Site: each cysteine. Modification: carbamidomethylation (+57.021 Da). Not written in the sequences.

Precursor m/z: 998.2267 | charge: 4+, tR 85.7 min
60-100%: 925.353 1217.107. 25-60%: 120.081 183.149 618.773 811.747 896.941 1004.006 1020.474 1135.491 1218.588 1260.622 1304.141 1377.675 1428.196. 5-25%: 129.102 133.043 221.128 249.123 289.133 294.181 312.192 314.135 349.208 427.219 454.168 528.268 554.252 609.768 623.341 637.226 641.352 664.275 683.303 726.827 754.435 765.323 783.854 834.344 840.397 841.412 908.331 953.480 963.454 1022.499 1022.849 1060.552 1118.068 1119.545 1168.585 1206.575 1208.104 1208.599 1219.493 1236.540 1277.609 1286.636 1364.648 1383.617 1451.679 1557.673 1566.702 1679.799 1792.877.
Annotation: imm(F) 120.081, y1-H2O 129.102, imm(C(cam)) 133.043, internal TF-CO 221.128, internal TF 249.123, b2 289.133, internal PIT-H2O 294.181, internal PIT 312.192, internal PTD 314.135, y3 349.208, internal PTDI 427.219, internal PTDIT 528.268, b10-H2O++ 609.768, b10++ 618.773, internal PDYTC 637.226, internal PTDITI 641.352, b5 664.275, b11-H2O++ 683.303, b12-H2O++ 726.827, b6 765.323, y15++ 783.854, y23+++ 811.747, y16++ 840.397, y17++ 896.941, b7-NH3 908.331, b7 925.353, y18++ 953.480, y8 963.454, y19++ 1004.006, y9 1020.474, y20++ 1060.552, y21++ 1118.068, y10 1119.545, b9 1135.491, y22++ 1168.585, y11 1206.575, y23-H2O++ 1208.104, y23-NH3++ 1208.599, y23++ 1217.107, b10 1236.540, y24++ 1260.622, y12 1277.609, y25++ 1304.141, y13 1364.648, y26++ 1377.675, b11 1383.617, y27++ 1428.196, y14 1451.679, b13 1557.673, y15 1566.702, y16 1679.799, y17 1792.877
Possible sequences:
  KCPDYTCPITFSSPTDITILLDSSASVGSHNFETTK, very high
Modifications: only the fixed ones
Formula: C173H269N43O61S2
Calculated mass: 3988.8711 Da
Intensity explained: 85%
Bonds covered: 25 of 35

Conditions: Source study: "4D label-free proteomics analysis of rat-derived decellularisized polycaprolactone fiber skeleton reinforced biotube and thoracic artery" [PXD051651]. Sampled organism(s): Rattus norvegicus. Sample details: material: decellularized polycaprolactone fiber reinforced biotube. The protein sample was treated with trypsin for digestion. Spectra were recorded on Orbitrap Fusion using HCD fragmentation.